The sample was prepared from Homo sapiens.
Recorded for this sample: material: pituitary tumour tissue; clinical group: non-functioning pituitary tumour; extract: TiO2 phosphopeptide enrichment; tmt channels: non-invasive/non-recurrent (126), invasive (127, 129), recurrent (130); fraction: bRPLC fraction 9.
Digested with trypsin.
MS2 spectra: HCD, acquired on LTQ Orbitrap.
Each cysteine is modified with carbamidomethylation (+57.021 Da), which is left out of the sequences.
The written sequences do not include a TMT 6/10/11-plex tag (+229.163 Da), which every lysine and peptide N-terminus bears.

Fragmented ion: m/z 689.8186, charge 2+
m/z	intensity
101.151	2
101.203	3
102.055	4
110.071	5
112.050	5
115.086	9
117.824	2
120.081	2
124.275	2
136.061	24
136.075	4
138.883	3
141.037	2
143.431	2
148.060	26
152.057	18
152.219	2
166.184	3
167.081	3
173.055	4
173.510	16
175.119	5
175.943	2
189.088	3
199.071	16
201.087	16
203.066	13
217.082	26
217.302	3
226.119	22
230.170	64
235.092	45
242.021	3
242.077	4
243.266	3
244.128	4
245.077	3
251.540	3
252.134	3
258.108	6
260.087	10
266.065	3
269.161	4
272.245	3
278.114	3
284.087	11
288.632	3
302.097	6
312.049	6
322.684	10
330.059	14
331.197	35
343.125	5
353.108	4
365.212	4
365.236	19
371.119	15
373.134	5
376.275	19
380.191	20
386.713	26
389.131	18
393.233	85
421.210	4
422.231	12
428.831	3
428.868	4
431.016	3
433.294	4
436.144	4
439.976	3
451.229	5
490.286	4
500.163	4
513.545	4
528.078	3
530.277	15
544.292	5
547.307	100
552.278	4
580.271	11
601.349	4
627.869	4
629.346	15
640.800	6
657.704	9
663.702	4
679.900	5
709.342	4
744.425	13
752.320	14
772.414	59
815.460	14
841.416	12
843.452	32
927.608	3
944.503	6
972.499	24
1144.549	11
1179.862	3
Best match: YPGPQAEGDSE - 99%
Mods: only the fixed ones
Molecular formula: C56[13C]4H88N13[15N]O23
Calculated monoisotopic mass: 1377.6251 Da
Precursor error: -1.8 ppm
Share of listed intensity explained: 55%
Cleavages seen: 8 of 10
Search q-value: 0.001
Precursor neutral mass: 1377.623 Da
Order taken from the database: P4-Q5, G8-D9
What each peak is: y(1) at 148.060, y(2) at 235.092, b(1) at 393.233, b(2) at 490.286, b(3) at 547.307, b(5) at 772.414, b(6) at 843.452, b(7) at 972.499, b(9) at 1144.549, y(2)-H2O at 217.082, y(4)-H2O at 389.131, a(1) at 365.236, a(5) at 744.425, a(6) at 815.460, a(7) at 944.503, int GDS-H2O at 242.077, int PGP at 252.134, int AEG at 258.108, int GDS at 260.087, int EGD-H2O at 284.087, int EGD at 302.097, int AEGD at 373.134, int PGPQ at 380.191, int PGPQA at 451.229, int PGPQAE at 580.271, immonium E at 102.055, immonium Y at 136.075, cleaved tag at 230.170